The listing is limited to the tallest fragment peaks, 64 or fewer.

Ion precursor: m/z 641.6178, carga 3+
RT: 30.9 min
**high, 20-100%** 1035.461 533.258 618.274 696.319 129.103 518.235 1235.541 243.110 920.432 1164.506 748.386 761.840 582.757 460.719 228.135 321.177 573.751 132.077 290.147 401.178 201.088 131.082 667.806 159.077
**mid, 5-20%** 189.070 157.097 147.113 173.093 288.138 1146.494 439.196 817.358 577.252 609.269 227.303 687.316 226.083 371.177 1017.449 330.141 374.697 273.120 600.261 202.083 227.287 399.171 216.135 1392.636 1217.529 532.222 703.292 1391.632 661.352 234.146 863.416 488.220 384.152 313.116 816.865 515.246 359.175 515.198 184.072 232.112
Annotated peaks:
129.10 → y(1)-H2O
131.08 → a(2)
147.11 → y(1)
157.10 → internal-GV
159.08 → b(2)
173.09 → internal-AE-CO
184.07 → internal-SN-H2O
189.07 → internal-MG
201.09 → internal-AE
202.08 → internal-SN
216.14 → y(2)-H2O
228.14 → internal-GVA
234.15 → y(2)
243.11 → internal-NQ
273.12 → b(3)
288.14 → internal-MGV
321.18 → y(3)
330.14 → internal-SNQ
359.18 → internal-MGVA
374.70 → y(7)^2
384.15 → b(4)-NH3
401.18 → b(4)
460.72 → y(9)^2
515.20 → b(5)-NH3
515.25 → y(5)-H2O
518.24 → y(10)^2
532.22 → b(5)
533.26 → y(5)
573.75 → y(11)-H2O^2
582.76 → y(11)^2
609.27 → y(12)-H2O^2
618.27 → y(12)^2
661.35 → y(6)
667.81 → y(13)^2
687.32 → y(14)-H2O^2
696.32 → y(14)^2
748.39 → y(7)
761.84 → y(15)^2
816.87 → y(16)-H2O^2
817.36 → y(16)-NH3^2
863.42 → y(8)
920.43 → y(9)
1017.45 → y(10)-H2O
1035.46 → y(10)
1146.49 → y(11)-H2O
1164.51 → y(11)
1217.53 → y(12)-H2O
1235.54 → y(12)
1391.63 → y(14)
1392.64 → y(14)+i
Top candidate: ASNQMGVAEN(deam)GDSKPDSSK
Reliability: very high
Molecular formula: C75H123N23O34S | Cleavages seen: 16 of 18 | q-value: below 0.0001 | Observed mass: 1921.832 Da | Stretches of unproven order: A1-S2, P15-D16

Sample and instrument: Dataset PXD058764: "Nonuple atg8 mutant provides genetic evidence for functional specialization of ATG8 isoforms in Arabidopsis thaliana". The sample analysed here came from Arabidopsis thaliana. Recorded for this sample: strain: Col-0; material: seedlings, 7-day-old; extract: streptavidin pull-down of biotinylated proteins, on-bead trypsin digest. The protease here was trypsin. The instrument was Orbitrap Exploris 480, and the fragmentation method was HCD.